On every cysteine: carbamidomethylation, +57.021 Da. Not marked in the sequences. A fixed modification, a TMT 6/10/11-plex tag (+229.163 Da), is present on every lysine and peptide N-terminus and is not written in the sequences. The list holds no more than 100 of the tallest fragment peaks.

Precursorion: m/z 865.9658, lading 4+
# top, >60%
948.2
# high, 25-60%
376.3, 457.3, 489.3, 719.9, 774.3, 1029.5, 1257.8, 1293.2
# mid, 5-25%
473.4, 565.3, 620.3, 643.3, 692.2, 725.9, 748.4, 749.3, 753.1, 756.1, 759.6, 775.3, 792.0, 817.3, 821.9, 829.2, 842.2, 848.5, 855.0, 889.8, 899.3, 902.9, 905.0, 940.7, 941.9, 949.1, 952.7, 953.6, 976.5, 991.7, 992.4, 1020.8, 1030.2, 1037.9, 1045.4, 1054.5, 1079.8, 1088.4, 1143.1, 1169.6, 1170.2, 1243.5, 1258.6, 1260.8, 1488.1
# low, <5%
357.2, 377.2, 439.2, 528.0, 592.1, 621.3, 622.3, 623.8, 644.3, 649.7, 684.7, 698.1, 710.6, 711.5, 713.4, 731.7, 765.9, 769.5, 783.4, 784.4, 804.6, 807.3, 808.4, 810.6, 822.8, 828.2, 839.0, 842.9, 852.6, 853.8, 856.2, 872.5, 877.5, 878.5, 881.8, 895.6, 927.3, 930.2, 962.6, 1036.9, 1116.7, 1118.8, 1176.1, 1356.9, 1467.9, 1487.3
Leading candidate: GQTWGGSLIRPEATGYGLTYFVQEMLK (very high, 99%)
Modified residues: only the fixed ones
Mass error: +2.2 ppm
Explained intensity: 27%
Backbone bonds with an ion: 13 of 26
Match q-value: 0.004
Observed mass: 3459.834 Da
Residues whose order the peaks leave open: G1-G5, G6-R10, E12-A13, T14-Y16, G17-L18, T19-Y20
Peak labels: y1 = 376.3 | y2 = 489.3 | a10 = 1257.8 | b21^2 = 1243.5 | b10^2 = 643.3 | b20^2 = 1169.6 | b18^2 = 1037.9 | y3 = 620.3 | b11^2 = 692.2 | b19^2 or y17^2 = 1088.4 | y4 = 749.3 | b16^2 = 952.7 | b13^2 = 792.0 | y6 = 976.5 | b5 = 759.6 | y5 = 877.5 | y3 isotope = 621.3 | y1 isotope = 377.2 | b23^2 = 1356.9

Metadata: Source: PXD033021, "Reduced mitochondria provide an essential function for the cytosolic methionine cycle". Taxonomy: Paratrimastix pyriformis. Conditions of this sample: material: cells; tmt channels: differential centrifugation subcellular fractions (LOPIT). For digestion, trypsin was used. The spectra come from Orbitrap Fusion, and fragmentation was by CID. Fragments were measured at unit resolution, so match them within 0.5 m/z.